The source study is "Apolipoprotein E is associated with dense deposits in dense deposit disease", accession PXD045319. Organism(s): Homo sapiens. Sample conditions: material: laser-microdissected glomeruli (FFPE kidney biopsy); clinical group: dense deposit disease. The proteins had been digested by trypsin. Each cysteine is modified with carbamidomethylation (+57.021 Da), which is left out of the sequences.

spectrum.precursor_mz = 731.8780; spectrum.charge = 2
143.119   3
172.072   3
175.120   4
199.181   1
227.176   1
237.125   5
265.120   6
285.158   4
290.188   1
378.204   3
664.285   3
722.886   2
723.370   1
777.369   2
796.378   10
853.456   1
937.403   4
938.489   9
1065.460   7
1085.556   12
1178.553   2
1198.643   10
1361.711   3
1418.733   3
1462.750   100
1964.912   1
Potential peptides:
#1 TYLFK(me)GSQYWR | 0.90
Calculated mass: 1461.7405 Da
Precursor mass error: +0.7 ppm
Intensity explained: 81%
Bond coverage: 6 of 10
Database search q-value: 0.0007
From protein: Vitronectin (VTN, P04004)
Precursor neutral mass: 1461.741 Da
Assignments: 175.12 y1, 237.13 a2, 265.12 b2, 378.20 b3, 723.37 prec-NH3(2+), 796.38 y6, 938.49 y7, 1085.56 y8, 1198.64 y9, 1361.71 y10, 1462.75 prec